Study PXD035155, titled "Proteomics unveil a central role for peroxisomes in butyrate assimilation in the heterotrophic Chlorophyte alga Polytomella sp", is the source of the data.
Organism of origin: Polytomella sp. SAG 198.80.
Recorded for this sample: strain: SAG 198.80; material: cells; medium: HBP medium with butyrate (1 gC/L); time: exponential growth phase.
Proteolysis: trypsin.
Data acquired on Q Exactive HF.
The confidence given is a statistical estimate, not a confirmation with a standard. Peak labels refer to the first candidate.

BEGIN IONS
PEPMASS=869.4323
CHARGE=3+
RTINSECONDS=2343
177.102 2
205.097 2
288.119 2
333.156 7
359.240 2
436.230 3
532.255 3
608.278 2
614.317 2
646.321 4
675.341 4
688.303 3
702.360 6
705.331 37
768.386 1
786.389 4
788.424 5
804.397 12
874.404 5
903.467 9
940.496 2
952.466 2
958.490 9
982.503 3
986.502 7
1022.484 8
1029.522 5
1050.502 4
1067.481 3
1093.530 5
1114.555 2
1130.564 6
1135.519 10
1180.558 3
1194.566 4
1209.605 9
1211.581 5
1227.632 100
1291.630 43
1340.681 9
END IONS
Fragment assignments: 436.230 [y3], 608.278 [y5], 705.331 [y6], 804.397 [y7], 903.467 [y8], 1050.502 [y9], 288.119 [b3], 688.303 [y6-NH3], 986.502 [y9-CH4SO], 1114.555 [y10-CH4SO], 958.490 [y17-H2O(2+)], 768.386 [b8-H2O], 1209.605 [b12-NH3]
Putative IDs:
#1 TADISGQITLPETTQM[+15.9949]VVPGDNFR (fairly confident, 90%)
Modifications: oxidation on M16
Formula: C111H180N30O40S
Monoisotopic mass: 2605.2694 Da
Matched intensity: 28%
Bonds covered: 7 of 23
Neutral mass: 2605.275 Da